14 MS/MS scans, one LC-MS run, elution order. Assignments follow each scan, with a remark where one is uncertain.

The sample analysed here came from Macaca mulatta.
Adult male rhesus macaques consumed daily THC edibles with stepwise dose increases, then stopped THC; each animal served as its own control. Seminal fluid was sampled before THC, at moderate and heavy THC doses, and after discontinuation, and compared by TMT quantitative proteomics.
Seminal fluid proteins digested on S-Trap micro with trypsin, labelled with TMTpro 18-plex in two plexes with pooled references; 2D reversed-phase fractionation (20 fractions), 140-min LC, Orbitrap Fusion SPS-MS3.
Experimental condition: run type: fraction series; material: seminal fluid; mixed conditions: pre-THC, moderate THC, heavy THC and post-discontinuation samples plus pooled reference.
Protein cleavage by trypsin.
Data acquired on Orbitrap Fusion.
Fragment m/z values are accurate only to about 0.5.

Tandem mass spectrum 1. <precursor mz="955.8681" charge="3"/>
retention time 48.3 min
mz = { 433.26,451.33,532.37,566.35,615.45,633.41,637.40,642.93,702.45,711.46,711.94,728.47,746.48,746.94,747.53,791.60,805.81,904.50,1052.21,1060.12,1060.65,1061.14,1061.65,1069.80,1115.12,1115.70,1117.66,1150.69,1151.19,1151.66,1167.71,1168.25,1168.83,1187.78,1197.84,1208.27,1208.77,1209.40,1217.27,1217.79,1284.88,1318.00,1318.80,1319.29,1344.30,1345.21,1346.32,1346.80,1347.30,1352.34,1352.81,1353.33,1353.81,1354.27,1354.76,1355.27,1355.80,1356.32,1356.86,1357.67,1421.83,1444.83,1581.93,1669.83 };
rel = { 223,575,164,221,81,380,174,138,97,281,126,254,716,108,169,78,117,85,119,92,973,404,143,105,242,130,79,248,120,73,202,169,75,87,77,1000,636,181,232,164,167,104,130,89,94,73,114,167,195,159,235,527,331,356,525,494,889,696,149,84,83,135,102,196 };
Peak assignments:
  433.26 b1+
  451.33 y1+
  532.37 b2+
  566.35 y2+
  615.45 b3-H2O+
  633.41 b3+
  637.40 y3+
  642.93 y6++
  711.46 y7++
  728.47 b4-H2O+
  746.48 b4+
  791.60 b11++
  805.81 b16+++ or y16-H2O+++
  904.50 y10++
  1060.65 y13++
  1069.80 y4+
  1115.12 b14++
  1150.69 b15++
  1167.71 y15++
  1187.78 b8+
  1197.84 y5+
  1208.27 b16++
  1217.27 y16++
  1284.88 y6+
  1421.83 y7+
  1444.83 b10+
  1581.93 b11+
Sequence: (tmtpro)-QVTIPSQEQEHSQK(tmtpro)AN(deam)K(tmtpro)
Estimated confidence: near certain
Monoisotopic mass: 2864.5814 Da; Matched intensity: 46%; Order not fixed by the main ion series: P5-Q7, Q9-E10

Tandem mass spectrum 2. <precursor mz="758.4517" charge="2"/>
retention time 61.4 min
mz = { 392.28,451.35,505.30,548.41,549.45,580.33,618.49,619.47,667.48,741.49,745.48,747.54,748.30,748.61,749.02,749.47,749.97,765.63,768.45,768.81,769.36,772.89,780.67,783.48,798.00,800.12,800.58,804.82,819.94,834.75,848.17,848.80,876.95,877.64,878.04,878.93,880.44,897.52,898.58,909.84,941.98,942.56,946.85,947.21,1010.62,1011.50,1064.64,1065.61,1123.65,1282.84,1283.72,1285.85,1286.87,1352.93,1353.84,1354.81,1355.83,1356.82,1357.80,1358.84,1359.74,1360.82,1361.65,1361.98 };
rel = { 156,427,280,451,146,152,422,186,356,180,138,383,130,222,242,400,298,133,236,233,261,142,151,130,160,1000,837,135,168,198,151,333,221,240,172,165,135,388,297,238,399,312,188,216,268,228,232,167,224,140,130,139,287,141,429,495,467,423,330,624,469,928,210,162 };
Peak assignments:
  392.28 b1+
  451.35 y1+
  505.30 b2+
  580.33 y2+
  618.49 b3+
  619.47 b3+ isotope
  667.48 y3+
  747.54 b4+
  749.02 precursor-H2O++
  768.45 y4+
  897.52 y5+
  1010.62 y6+
  1064.64 b7+
  1065.61 b7+ isotope
  1123.65 y7+
Sequence: (tmtpro)-SLLETSEK(tmtpro) via the M+1 peak
Estimated confidence: near certain
Monoisotopic mass: 1513.8849 Da; Matched intensity: 22%; Order not fixed by the main ion series: none

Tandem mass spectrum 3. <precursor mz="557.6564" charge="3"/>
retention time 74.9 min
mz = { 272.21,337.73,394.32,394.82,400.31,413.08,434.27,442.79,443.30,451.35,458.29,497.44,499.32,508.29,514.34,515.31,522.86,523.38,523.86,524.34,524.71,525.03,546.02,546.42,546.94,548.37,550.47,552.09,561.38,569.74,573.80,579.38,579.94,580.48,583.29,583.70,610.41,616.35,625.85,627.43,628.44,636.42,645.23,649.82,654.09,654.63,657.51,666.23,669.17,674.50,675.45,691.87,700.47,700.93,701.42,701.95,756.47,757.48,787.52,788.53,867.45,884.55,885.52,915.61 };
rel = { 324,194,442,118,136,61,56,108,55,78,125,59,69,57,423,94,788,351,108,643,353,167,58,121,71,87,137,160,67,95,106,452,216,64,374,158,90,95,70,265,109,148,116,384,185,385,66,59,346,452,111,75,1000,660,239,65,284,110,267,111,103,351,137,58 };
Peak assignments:
  272.21 y2+
  400.31 y3+
  442.79 y7++
  458.29 b5++
  499.32 y8++
  514.34 y4+
  515.31 y4+ isotope
  522.86 b6++
  546.94 y9-H2O++
  561.38 b2+
  579.38 b7++
  610.41 y5-NH3+
  627.43 y5+
  628.44 y5+ isotope
  636.42 b8++
  657.51 b3-NH3+
  674.50 b3+
  675.45 b3+ isotope
  700.47 b9++
  756.47 y6+
  757.48 y6+ isotope
  787.52 b4+
  788.53 b4+ isotope
  867.45 y7-NH3+
  884.55 y7+
  885.52 y7+ isotope
  915.61 b5+
Sequence: (tmtpro)-QQLLQELNQPR
Estimated confidence: near certain
Monoisotopic mass: 1669.9436 Da; Matched intensity: 47%; Order not fixed by the main ion series: Q1-Q2, P10-R11

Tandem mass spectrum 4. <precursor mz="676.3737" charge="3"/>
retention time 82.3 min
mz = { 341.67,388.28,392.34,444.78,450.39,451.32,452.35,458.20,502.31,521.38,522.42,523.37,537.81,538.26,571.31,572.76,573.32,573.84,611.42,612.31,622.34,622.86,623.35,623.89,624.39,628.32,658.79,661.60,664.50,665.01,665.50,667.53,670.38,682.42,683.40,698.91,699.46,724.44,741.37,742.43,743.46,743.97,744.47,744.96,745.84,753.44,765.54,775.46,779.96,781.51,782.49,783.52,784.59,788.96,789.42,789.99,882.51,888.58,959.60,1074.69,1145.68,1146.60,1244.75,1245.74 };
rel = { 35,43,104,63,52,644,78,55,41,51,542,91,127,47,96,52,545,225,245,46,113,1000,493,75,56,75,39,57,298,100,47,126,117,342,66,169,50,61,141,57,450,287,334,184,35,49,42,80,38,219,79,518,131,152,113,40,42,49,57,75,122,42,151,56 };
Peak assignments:
  392.34 y4++
  451.32 y1+
  452.35 y1+ isotope
  522.42 y2+
  523.37 y2+ isotope
  537.81 b7++
  573.32 b8++
  622.86 b9++
  664.50 b10-H2O++ or y3-H2O+
  682.42 y3+
  683.40 y3+ isotope
  741.37 y11++
  753.44 b11++
  765.54 y4-H2O+
  775.46 b4+
  779.96 b12-H2O++
  783.52 y4+
  784.59 y4+ isotope
  788.96 b12++
  882.51 y5+
  888.58 b5+
  959.60 b6+
  1074.69 b7+
  1145.68 b8+
  1146.60 b8+ isotope
  1244.75 b9+
  1245.74 b9+ isotope
Sequence: (tmtpro)-LQDNIADAVTC(cam)AK(tmtpro)
Estimated confidence: near certain
Monoisotopic mass: 2026.1014 Da; Matched intensity: 56%; Order not fixed by the main ion series: L1-Q2, D3-N4

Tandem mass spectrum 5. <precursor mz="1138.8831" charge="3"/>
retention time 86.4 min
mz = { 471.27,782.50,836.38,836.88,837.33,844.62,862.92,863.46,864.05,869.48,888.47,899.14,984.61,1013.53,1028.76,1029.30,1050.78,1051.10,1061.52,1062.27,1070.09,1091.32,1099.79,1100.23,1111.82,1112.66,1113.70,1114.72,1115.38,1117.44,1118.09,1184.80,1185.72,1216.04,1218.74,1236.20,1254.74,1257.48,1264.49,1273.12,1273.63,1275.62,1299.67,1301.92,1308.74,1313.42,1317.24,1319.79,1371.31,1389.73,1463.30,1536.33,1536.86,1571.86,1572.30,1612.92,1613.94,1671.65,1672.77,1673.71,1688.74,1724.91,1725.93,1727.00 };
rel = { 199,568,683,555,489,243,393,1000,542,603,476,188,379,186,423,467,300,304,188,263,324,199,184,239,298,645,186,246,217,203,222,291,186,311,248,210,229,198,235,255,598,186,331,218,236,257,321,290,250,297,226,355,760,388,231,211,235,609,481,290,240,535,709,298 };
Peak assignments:
  471.27 y4+
  782.50 y7+
  869.48 y8+
  888.47 b5+
  899.14 b13++
  984.61 y9+
  1013.53 b15++
  1061.52 b16-H2O++
  1112.66 y10+
  1113.70 y10+ isotope
  1114.72 b7+
  1115.38 y19++
  1216.04 b18++ or y21++
  1254.74 b9-H2O+
  1264.49 y22++ or b19-H2O++
  1273.63 b19++
  1275.62 y11+
  1317.24 b20++
  1319.79 y23-H2O++
  1389.73 y12+
  1536.86 b24++
  1572.30 b25++
Sequence: (tmtpro)-FHLGEPEASTQ(deam)FM(ox)TQNYQDSPTLQAPR
Estimated confidence: likely
Also possible: (tmtpro)-FHLGEPEASTQFM(ox)TQ(deam)NYQDSPTLQAPR (long shot); (tmtpro)-FHLGEPEASTQFM(ox)TQNYQDSPTLQAPR via the M+1 peak (long shot)

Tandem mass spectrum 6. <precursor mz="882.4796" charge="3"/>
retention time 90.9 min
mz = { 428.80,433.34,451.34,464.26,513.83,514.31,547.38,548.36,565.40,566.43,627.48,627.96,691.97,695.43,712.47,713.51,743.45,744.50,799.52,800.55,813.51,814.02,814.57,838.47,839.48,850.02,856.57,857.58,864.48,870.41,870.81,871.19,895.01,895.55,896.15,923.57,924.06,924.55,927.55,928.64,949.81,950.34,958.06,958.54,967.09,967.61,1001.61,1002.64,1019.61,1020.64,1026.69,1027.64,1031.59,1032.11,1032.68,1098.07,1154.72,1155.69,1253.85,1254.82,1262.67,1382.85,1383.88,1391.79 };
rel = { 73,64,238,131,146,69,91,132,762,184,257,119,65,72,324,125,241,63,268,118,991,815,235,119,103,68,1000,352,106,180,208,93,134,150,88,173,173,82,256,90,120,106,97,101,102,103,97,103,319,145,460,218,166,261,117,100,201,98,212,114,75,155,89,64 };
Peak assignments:
  433.34 b1+
  451.34 y1+
  547.38 b3+
  548.36 y2-NH3+
  565.40 y2+
  566.43 y2+ isotope
  627.48 b10++ or b4-NH3+
  691.97 b11++
  695.43 y3-NH3+
  712.47 y3+
  713.51 y3+ isotope
  743.45 b5+
  744.50 b5+ isotope
  799.52 y4+
  800.55 y4+ isotope
  813.51 b13++
  838.47 y5-H2O+ or b6-H2O+
  856.57 y5+ or b6+
  895.01 y13++ or b14++
  923.57 b15++
  927.55 b7+
  928.64 b7+ isotope
  958.06 b16-H2O++
  967.09 b16++
  1019.61 y6+
  1020.64 y6+ isotope
  1026.69 b8+
  1027.64 b8+ isotope
  1031.59 b17-H2O++
  1154.72 b9+
  1155.69 b9+ isotope
  1253.85 b10+
  1254.82 b10+ isotope
  1262.67 y8+
  1382.85 b11+
  1383.88 b11+ isotope
  1391.79 y9+
Sequence: (tmtpro)-QGGPVIAVQVENEYGSFNK(tmtpro) via the M+1 peak
Estimated confidence: near certain
Monoisotopic mass: 2643.4154 Da; Matched intensity: 66%; Order not fixed by the main ion series: P4-V5, I6-A7, N12-E13, Y14-G15

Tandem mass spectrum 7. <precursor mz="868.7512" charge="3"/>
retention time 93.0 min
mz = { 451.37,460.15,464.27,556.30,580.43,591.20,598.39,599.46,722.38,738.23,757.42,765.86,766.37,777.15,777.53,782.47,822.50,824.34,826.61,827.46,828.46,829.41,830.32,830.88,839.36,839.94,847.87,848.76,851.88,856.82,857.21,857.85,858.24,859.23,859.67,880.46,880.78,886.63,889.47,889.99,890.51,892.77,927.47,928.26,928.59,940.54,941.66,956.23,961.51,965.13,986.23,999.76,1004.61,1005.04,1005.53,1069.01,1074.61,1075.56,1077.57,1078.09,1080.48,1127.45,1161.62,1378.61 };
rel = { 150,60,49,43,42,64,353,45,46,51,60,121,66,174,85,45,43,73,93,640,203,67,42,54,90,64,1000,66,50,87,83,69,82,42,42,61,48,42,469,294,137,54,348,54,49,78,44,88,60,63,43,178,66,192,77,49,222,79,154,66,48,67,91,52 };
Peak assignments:
  451.37 y1+
  556.30 y7++
  580.43 y2-H2O+
  598.39 y2+
  599.46 y2+ isotope
  722.38 y10++
  765.86 y11++
  827.46 y4+
  839.36 y12++
  927.47 b5+
  940.54 y5+
  941.66 y5+ isotope
  1074.61 b6+
  1075.56 b6+ isotope
  1077.57 b16++
  1161.62 b7+
  1378.61 b9+
Sequence: (tmtpro)-C(cam)ESFVFSGC(cam)DGNLNN(deam)FK(tmtpro)
Estimated confidence: likely
Also possible: (tmtpro)-C(cam)ESFVFSGC(cam)DGNLN(deam)NFK(tmtpro) (long shot)

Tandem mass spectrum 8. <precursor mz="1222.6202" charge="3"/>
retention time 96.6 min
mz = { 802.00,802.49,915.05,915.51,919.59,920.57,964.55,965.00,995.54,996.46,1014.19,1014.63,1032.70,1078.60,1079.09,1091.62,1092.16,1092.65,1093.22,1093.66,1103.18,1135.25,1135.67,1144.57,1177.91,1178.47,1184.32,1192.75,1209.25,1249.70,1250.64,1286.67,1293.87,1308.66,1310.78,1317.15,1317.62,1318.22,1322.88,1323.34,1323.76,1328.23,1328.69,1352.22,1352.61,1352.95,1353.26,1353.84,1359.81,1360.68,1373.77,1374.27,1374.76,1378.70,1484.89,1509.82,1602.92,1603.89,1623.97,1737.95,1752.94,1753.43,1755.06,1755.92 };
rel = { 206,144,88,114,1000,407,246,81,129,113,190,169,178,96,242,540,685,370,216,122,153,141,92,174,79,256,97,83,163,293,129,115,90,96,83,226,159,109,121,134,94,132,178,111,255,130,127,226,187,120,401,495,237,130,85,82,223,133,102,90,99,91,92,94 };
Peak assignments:
  802.00 b8++
  915.05 b10++
  919.59 y5+
  920.57 y5+ isotope
  964.55 b11++
  1014.19 b12++
  1032.70 y6+
  1078.60 b13++
  1144.57 y17-H2O++ or b14++
  1177.91 b22+++
  1192.75 y7+
  1249.70 y8+
  1250.64 y8+ isotope
  1317.15 b17++
  1359.81 b6+
  1360.68 b6+ isotope
  1373.77 b18++
  1378.70 y9+
  1509.82 y10+
  1602.92 b8+
  1603.89 b8+ isotope
  1737.95 y12+
Sequence: (tmtpro)-DTNK(tmtpro)YEGWPEVVEMEGC(cam)IPQK(tmtpro)QD via the M+1 peak
Estimated confidence: likely
Also possible: (tmtpro)-DTN(deam)K(tmtpro)YEGWPEVVEMEGC(cam)IPQK(tmtpro)QD (long shot)

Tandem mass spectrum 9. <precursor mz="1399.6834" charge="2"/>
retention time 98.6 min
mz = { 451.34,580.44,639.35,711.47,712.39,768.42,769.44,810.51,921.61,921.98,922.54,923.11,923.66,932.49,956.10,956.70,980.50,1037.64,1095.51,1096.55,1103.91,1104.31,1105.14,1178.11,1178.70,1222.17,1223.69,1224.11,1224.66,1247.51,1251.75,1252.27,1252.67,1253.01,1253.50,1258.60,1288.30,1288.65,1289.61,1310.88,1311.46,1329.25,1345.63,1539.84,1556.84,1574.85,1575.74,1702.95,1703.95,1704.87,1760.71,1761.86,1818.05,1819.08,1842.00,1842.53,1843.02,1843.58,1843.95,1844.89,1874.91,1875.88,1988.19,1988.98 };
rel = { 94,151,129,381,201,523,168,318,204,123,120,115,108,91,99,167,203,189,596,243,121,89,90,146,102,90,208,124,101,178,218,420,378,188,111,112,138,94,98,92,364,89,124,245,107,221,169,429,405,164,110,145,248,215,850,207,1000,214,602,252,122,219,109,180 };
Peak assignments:
  451.34 y1+
  580.44 y2+
  639.35 b3+
  711.47 y3+
  712.39 y3+ isotope
  768.42 b4+
  769.44 b4+ isotope
  810.51 y4+
  980.50 b6+
  1037.64 y6+
  1095.51 b7+
  1096.55 b7+ isotope
  1223.69 y7+
  1258.60 b8+
  1345.63 b9+
  1539.84 y10+
  1574.85 b11+
  1575.74 b11+ isotope
  1702.95 y11+
  1703.95 y11+ isotope
  1760.71 b12+
  1761.86 b12+ isotope
  1818.05 y12+
  1819.08 y12+ isotope
  1874.91 b13+
Sequence: (tmtpro)-GYNEPDDYSTQWNLVMEK(tmtpro) via the M+1 peak
Estimated confidence: near certain
Monoisotopic mass: 2796.3562 Da; Matched intensity: 42%; Order not fixed by the main ion series: G1-N3, P5-D6, T10-Q11

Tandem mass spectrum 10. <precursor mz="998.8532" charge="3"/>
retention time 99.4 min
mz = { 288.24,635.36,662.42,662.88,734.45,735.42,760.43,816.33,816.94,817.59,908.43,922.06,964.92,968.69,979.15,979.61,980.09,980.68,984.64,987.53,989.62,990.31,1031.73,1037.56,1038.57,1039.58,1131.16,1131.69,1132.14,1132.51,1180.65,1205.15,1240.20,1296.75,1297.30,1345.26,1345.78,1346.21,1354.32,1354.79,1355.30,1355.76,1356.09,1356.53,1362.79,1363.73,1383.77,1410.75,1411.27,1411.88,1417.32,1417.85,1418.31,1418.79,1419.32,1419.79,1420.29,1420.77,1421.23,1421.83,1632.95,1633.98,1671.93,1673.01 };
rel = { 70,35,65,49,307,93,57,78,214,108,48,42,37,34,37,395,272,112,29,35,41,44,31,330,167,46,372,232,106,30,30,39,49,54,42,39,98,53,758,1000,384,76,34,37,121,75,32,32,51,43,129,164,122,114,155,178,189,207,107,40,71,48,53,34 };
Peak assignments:
  288.24 y2+
  635.36 b3+
  662.42 b9++
  734.45 y6+
  735.42 y6+ isotope
  760.43 b11++
  816.94 b12++
  908.43 b5+
  922.06 b14++
  964.92 y17++
  979.61 b15++
  1037.56 y9+
  1131.16 b18++
  1180.65 y21++
  1240.20 b20++
  1296.75 b21++
  1345.26 b22-H2O++
  1354.32 b22++
  1362.79 y12+
  1363.73 y12+ isotope
  1410.75 b23++
  1420.77 b10+
  1632.95 b12+
  1633.98 b12+ isotope
  1671.93 y15+
  1673.01 y15+ isotope
Sequence: (tmtpro)-SNEC(cam)LGTTRPVIPIDSTDFALDIR
Estimated confidence: near certain
Monoisotopic mass: 2993.5453 Da; Matched intensity: 44%; Order not fixed by the main ion series: S1-E3, C4-L5, G6-T7, T8-R9, P13-I14, S16-D18, F19-A20

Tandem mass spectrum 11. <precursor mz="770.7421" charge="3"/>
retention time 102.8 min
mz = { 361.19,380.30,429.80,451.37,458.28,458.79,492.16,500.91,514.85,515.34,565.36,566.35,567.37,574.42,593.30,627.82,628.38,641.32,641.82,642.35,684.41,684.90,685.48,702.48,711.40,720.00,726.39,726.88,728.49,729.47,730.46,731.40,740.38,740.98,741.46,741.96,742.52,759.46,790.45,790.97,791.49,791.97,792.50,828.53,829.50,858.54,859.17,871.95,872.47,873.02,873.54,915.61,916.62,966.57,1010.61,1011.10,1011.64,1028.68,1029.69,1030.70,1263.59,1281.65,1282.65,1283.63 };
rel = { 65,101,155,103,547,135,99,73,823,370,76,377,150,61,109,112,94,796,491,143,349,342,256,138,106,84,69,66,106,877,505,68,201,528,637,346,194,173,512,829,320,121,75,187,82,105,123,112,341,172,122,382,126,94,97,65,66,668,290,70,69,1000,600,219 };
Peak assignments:
  361.19 y3+
  492.16 y4+
  574.42 b3+
  593.30 y5+
  627.82 b10++
  641.32 y11++
  702.48 b4+
  720.00 b12-H2O++
  726.39 y13++
  740.38 y6+
  741.46 b5-H2O+
  759.46 b5+
  858.54 b6+
  859.17 b14++
  915.61 b7+
  916.62 b7+ isotope
  1010.61 b17++ or b8-H2O+
  1028.68 b8+
  1029.69 b8+ isotope
  1263.59 y11-H2O+
  1281.65 y11+
  1282.65 y11+ isotope
Sequence: (tmtpro)-VVAQGVGIPEDSIFTMADR via the M+1 peak
Estimated confidence: near certain
Monoisotopic mass: 2308.2058 Da; Matched intensity: 36%; Order not fixed by the main ion series: V1-A3, P9-E10, D11-I13, A17-R19

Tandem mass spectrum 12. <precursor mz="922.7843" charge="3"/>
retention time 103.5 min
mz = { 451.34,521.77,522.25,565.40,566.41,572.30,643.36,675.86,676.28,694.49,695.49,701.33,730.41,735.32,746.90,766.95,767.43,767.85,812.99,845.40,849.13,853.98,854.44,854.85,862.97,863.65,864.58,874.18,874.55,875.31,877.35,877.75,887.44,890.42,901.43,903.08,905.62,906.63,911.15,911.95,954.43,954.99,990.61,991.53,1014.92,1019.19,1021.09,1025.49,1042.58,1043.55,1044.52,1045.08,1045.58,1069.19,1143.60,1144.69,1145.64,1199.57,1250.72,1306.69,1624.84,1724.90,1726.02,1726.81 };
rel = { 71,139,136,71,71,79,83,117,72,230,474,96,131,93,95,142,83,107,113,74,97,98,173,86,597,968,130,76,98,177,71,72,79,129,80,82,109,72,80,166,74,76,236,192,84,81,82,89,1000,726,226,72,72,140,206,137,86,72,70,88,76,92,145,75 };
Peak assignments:
  521.77 y10++
  572.30 y11++
  643.36 y5+
  730.41 y6+
  746.90 b11-H2O++
  853.98 b13-H2O++
  862.97 b13++
  874.55 y8+
  877.75 b5+
  911.95 b14++
  990.61 b6+
  1019.19 b17++
  1042.58 y10+
  1043.55 y10+ isotope
  1143.60 y11+
  1144.69 y11+ isotope
  1199.57 b20++
  1724.90 b13+
Sequence: (tmtpro)-ELGC(cam)LLGSDTC(cam)LTPAGSSC(cam)ITLH
Estimated confidence: very likely
Monoisotopic mass: 2765.3359 Da; Matched intensity: 41%; Order not fixed by the main ion series: E1-L5, G7-L12, G16-S17, C19-I20, T21-H23

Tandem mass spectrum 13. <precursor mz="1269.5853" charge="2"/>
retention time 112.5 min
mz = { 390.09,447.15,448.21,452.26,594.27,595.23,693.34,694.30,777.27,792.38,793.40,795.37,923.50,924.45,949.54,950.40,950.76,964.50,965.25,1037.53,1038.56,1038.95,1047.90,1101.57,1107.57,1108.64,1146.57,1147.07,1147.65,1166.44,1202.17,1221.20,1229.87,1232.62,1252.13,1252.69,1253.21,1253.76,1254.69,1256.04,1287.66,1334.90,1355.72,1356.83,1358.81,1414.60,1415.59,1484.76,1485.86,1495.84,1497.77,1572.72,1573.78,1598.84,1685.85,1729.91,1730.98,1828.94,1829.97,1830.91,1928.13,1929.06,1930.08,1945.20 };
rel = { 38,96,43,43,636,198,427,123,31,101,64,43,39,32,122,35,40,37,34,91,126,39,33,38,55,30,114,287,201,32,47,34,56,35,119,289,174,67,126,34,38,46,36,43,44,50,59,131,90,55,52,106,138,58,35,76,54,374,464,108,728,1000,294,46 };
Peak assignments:
  390.09 y3+
  447.15 y4+
  594.27 y5+
  595.23 y5+ isotope
  693.34 y6+
  694.30 y6+ isotope
  792.38 y7+
  793.40 y7+ isotope
  949.54 b5+
  950.40 b5+ isotope
  1037.53 y9-NH3+
  1107.57 b7+
  1108.64 b7+ isotope
  1166.44 y10-NH3+
  1254.69 b8+
  1355.72 b9+
  1414.60 y12-NH3+
  1484.76 b10+
  1485.86 b10+ isotope
  1572.72 y14-NH3+
  1685.85 y15-NH3+
  1729.91 b12-NH3+
  1730.98 b12-NH3+ isotope
  1828.94 b13-NH3+
  1829.97 b13-NH3+ isotope
Sequence: (tmtpro)-QC(cam)QDLGTFTEN(deam)M(ox)VVFGC(cam)PN
Estimated confidence: very likely
Monoisotopic mass: 2537.1197 Da; Matched intensity: 43%; Order not fixed by the main ion series: Q1-L5, G6-T7, N11-M12, C17-N19

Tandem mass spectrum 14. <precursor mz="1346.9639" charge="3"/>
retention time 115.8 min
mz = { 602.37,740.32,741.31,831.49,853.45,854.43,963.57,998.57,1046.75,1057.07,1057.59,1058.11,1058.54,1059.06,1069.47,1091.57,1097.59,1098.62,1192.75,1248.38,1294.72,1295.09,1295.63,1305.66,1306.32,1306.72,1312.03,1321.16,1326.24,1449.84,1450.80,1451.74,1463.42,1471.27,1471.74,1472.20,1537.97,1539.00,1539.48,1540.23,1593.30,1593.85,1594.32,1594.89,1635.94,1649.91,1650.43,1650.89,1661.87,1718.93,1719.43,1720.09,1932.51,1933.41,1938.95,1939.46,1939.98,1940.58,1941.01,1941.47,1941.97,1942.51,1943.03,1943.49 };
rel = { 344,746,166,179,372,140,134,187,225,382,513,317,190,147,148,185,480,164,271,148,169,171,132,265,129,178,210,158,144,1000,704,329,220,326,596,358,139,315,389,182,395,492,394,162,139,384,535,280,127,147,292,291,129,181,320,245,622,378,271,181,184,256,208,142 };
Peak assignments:
  602.37 y5+
  740.32 b3+
  741.31 b3+ isotope
  831.49 y7+
  853.45 b4+
  854.43 b4+ isotope
  998.57 y14++
  1091.57 y9+
  1097.59 b6+
  1192.75 y10+
  1305.66 y11+ or b8-H2O+
  1471.27 y22++
  1539.00 b20-H2O++
  1593.30 y24++
  1649.91 y25++
  1718.93 b23++
  1720.09 y12-H2O+
  1932.51 b27++
Sequence: (tmtpro)-C(cam)C(cam)DLPFPEQAC(cam)C(cam)AEEEK(tmtpro)LTFINDLC(cam)GPR via the M+1 peak
Estimated confidence: very likely
Monoisotopic mass: 4036.8747 Da; Matched intensity: 29%; Order not fixed by the main ion series: C1-D3, P5-F6, P7-E14, E15-L18, F20-I21, N22-D23, L24-P27